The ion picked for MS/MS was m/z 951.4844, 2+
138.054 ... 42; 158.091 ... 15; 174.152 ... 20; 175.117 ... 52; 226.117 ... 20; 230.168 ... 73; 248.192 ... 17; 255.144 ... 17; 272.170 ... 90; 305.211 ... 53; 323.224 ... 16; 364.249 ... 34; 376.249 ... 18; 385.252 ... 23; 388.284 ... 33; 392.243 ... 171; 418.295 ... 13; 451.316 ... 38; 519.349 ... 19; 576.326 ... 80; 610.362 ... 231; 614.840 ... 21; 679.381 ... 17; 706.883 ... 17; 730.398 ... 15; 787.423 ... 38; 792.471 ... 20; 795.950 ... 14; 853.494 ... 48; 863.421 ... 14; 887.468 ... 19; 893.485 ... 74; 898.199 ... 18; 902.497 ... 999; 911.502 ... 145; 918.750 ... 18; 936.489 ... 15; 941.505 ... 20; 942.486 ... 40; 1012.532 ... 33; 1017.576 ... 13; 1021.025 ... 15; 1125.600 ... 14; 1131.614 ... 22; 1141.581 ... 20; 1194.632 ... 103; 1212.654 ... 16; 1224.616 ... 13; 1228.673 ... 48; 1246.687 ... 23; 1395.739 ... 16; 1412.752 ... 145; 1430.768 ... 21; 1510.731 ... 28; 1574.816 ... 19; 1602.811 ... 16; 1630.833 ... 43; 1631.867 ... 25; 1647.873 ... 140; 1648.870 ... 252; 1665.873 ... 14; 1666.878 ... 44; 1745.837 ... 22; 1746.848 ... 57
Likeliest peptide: (+304.21)-SPSPGGPQLS(+79.97)PQLPR
Reliability: confident
Bonds covered: 10 of 14 | Source protein: Nck-associated protein 5-like (NCKAP5L, Q9HCH0) | Location: 468-482 | Species: Homo sapiens | Order not shown by the fragments: P2-S3, P4-G5, P7-Q8, P11-Q12
Peak assignments: 158.091 -> y1-NH3; 175.117 -> y1; 226.117 -> int PQ; 255.144 -> y2-NH3; 272.170 -> y2; 305.211 -> whole tag; 364.249 -> a1; 385.252 -> y3; 392.243 -> b1; 576.326 -> b3; 610.362 -> y5; 614.840 -> y12-H3PO4++; 679.381 -> y6-H3PO4; 706.883 -> y14-H3PO4++; 730.398 -> b5; 787.423 -> b6; 792.471 -> y7-H3PO4; 902.497 -> precursor-H3PO4++; 942.486 -> precursor-H2O++; 1012.532 -> b8; 1017.576 -> y9-H3PO4; 1125.600 -> b9; 1131.614 -> y11-H3PO4; 1194.632 -> b10-H3PO4; 1228.673 -> y12-H3PO4; 1412.752 -> y14-H3PO4; 1510.731 -> y14

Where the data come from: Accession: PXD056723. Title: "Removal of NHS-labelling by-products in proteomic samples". The study covers Homo sapiens and Bos taurus. The sample: strain: Expi293; material: cell line tryptic peptides; treatment: pooled quench conditions; extract: phosphopeptide enriched (Zr IMAC); pooled channels: Tris, hydroxylamine, methylamine quench. Protein digestion was performed with trypsin. The mass spectrometer used was Orbitrap Ascend, with HCD as the fragmentation method.